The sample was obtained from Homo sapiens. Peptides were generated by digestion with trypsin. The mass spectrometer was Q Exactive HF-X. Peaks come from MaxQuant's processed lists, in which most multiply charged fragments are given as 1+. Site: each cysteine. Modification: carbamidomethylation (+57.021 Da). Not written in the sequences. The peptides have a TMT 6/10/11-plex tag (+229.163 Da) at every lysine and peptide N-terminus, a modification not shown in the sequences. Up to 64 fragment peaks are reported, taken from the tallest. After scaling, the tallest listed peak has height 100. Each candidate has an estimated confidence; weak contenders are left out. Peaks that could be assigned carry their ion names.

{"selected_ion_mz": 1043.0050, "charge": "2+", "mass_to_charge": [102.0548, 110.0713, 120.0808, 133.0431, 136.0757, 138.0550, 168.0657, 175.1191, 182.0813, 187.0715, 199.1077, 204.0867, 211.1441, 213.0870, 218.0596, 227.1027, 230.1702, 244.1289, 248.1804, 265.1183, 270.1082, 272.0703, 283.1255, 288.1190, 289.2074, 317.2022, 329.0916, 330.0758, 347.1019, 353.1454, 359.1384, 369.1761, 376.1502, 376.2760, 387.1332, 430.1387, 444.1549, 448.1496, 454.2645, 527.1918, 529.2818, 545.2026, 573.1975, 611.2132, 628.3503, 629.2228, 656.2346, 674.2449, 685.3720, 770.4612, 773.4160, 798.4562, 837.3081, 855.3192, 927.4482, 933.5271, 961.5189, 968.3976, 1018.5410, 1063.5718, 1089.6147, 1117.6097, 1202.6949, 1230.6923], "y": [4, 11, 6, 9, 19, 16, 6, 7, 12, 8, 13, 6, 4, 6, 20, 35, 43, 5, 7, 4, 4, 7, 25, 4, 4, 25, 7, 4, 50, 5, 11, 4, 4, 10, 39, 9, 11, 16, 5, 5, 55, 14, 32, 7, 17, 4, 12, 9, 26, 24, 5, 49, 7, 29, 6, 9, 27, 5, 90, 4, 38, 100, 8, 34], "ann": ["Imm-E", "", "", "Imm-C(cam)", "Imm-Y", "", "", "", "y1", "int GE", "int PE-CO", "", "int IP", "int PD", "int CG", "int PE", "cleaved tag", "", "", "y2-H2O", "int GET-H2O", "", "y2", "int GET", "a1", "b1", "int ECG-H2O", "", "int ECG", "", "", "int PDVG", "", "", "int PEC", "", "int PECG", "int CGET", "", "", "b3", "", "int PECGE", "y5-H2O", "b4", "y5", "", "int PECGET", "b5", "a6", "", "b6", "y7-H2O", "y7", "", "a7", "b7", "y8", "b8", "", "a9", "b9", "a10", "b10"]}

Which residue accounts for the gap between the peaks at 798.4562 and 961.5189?
The observed gap, 163.0627, agrees with the residue mass of tyrosine (Y), 163.0633.

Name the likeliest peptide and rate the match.
SPDVGLYGVIPECGETY
Conf.: confident, 99%

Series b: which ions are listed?
b1, b3, b4, b5, b6, b7, b8, b9 and b10.

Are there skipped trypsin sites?
None were missed.

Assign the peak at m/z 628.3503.
m/z 628.3503, ion b4, the first 4 residues (SPDV), charge 1+.

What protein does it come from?
Ras GTPase-activating-like protein IQGAP1 (IQGAP1, P46940), residues 648 to 664.